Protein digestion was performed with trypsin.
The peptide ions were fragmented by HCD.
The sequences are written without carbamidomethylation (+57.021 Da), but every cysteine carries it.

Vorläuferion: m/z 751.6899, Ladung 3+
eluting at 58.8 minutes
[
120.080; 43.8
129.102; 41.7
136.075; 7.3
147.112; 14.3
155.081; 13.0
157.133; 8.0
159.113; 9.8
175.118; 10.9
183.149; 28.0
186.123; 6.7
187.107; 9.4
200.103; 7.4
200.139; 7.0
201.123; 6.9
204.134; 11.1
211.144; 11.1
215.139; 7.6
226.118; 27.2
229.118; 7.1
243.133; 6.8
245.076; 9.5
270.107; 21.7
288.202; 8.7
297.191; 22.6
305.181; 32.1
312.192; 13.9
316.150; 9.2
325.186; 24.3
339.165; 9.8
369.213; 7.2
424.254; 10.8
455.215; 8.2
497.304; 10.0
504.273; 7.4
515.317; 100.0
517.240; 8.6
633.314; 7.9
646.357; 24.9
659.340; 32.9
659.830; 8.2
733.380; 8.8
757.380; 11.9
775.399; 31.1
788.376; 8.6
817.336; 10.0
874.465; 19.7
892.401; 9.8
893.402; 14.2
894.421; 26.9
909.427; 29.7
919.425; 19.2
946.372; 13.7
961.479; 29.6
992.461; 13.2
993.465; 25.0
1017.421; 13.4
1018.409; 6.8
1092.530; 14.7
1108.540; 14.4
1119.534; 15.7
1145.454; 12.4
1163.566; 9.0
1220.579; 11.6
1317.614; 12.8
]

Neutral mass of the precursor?
2252.048 Da, the result of (m/z minus 1.00728) times 3.

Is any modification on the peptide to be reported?
The answer is no.

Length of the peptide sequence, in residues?
Length: 21 residues.

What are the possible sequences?
- AKEGMGQDEAQFSVEMPLTGK | 0.99

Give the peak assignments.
{"515.317": "y5", "120.080": "Imm-F", "129.102": "y1-H2O", "305.181": "y3", "775.399": "y7", "646.357": "y6", "874.465": "y8", "147.112": "y1", "312.192": "internal PLT", "1017.421": "b10", "204.134": "y2", "497.304": "y5-H2O", "187.107": "y2-NH3", "316.150": "internal SVE", "517.240": "b5", "369.213": "internal PLTG", "200.139": "b2", "201.123": "y4-NH3++", "186.123": "y2-H2O"}

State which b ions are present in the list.
b2, b5 and b10.

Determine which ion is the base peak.
The ion y5 accounts for m/z 515.317: the last 5 residues (PLTGK), charge 1+.

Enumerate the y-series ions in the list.
y1, y2, y3, y5, y6, y7 and y8.